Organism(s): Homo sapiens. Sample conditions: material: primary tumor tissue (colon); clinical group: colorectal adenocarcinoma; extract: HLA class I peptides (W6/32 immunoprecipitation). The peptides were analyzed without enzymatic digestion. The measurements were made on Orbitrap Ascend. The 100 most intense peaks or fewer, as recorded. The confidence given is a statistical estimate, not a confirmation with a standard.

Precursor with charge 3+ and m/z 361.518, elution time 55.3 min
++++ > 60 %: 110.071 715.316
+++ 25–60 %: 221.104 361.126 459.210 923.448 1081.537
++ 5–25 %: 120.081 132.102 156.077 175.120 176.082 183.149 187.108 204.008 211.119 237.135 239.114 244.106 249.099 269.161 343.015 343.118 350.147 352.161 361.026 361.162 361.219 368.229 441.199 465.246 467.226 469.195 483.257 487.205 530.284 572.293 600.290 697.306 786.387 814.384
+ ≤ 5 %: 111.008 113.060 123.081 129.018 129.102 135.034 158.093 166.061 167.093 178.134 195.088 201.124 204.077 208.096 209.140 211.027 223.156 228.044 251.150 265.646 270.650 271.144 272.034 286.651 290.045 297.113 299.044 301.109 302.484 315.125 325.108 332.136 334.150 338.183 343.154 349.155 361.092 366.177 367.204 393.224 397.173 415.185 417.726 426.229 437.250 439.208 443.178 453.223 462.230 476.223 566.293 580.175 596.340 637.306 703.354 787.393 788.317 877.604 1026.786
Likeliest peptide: (pyro)-QHTHIDVHI
Probability: 0.99
Next best: none
Molecular formula: C48H71N15O14; Calculated mass: 1081.5305 Da; Explained intensity: 58%; Cleavages seen: 7 of 8; Protein match: Transmembrane protein 176A (TMEM176A, Q96HP8); Residues: 15-23; Observed mass: 1081.532 Da; Residues the ladder does not order: Q1-H2
Peak identities:
- 110.071: immonium H
- 132.102: y1+
- 209.140: int(VH-CO)
- 211.119: int(HT-CO)
- 221.104: a2+
- 237.135: int(VH)
- 239.114: int(HT)
- 244.106: b4++
- 249.099: b2+
- 251.150: y2-H2O+
- 269.161: y2+
- 332.136: b3-H2O+
- 349.155: b6-H2O++
- 350.147: b3+
- 352.161: int(DVH)
- 366.177: int(HID)
- 367.204: y6++
- 368.229: y3+
- 417.726: y7++
- 459.210: a4+
- 465.246: y4-H2O+
- 467.226: int(THID)
- 469.195: b4-H2O+
- 476.223: b8++
- 483.257: y4+
- 487.205: b4+
- 572.293: a5+
- 596.340: y5+
- 600.290: b5+
- 697.306: b6-H2O+
- 715.316: b6+
- 786.387: a7+
- 787.393: a7+ isotope
- 814.384: b7+